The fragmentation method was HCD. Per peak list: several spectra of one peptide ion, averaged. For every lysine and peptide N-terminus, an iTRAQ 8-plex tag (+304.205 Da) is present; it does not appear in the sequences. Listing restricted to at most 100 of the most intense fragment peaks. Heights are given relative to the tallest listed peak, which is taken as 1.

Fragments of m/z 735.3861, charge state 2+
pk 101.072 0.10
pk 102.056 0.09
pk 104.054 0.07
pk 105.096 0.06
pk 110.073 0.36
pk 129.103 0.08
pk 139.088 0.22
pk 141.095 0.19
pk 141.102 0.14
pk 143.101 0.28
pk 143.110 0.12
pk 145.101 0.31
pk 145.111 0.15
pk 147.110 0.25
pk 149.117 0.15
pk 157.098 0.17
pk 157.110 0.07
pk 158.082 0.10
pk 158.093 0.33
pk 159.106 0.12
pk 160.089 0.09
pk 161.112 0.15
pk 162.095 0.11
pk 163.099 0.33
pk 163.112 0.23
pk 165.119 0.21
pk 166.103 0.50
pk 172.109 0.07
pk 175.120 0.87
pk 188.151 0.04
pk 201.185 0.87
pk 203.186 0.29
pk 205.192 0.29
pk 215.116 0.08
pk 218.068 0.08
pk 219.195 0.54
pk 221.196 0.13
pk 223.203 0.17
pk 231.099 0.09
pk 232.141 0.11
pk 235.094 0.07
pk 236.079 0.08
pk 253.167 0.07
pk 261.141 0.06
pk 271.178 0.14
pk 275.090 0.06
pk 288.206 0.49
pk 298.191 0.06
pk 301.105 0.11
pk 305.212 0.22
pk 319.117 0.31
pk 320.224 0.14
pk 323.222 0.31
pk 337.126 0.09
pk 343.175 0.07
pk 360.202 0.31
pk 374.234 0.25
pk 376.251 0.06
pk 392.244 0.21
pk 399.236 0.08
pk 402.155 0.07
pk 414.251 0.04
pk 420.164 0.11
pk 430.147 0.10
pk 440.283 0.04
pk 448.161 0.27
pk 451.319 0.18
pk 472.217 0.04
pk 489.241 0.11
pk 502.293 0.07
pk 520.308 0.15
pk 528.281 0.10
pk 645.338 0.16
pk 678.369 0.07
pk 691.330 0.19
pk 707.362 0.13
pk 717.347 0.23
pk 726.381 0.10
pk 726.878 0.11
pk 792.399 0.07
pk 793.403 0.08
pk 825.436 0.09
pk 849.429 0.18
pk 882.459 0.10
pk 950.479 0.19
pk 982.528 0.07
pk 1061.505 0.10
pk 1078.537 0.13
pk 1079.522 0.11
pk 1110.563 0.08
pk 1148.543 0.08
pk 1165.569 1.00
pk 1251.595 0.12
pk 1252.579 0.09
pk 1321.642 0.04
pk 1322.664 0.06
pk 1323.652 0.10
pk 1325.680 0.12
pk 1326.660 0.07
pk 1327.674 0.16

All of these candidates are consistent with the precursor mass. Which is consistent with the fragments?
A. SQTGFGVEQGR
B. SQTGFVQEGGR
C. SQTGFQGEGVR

A
Matching the b and y ions to the spectrum gives 15 for A, 11 for B and 10 for C.

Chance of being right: 99%
Interpreted peaks: 101.07 is immonium Q | 102.06 is immonium E | 157.11 is y1-H2O | 158.09 is y1-NH3 | 175.12 is y1 | 215.12 is y2-NH3 | 232.14 is y2 | 305.21 is intact tag | 343.18 is y3-NH3 | 360.20 is y3 | 392.24 is b1 | 472.22 is y4-NH3 | 489.24 is y4 | 502.29 is b2-H2O | 520.31 is b2 | 645.34 is y6 | 678.37 is b4 | 726.38 is parent-H2O 2+ | 726.88 is parent-NH3 2+ | 792.40 is y7 | 825.44 is b5 | 849.43 is y8 | 882.46 is b6 | 950.48 is y9 | 1061.51 is y10-NH3 | 1078.54 is y10 | 1079.52 is y10 13C | 1110.56 is b8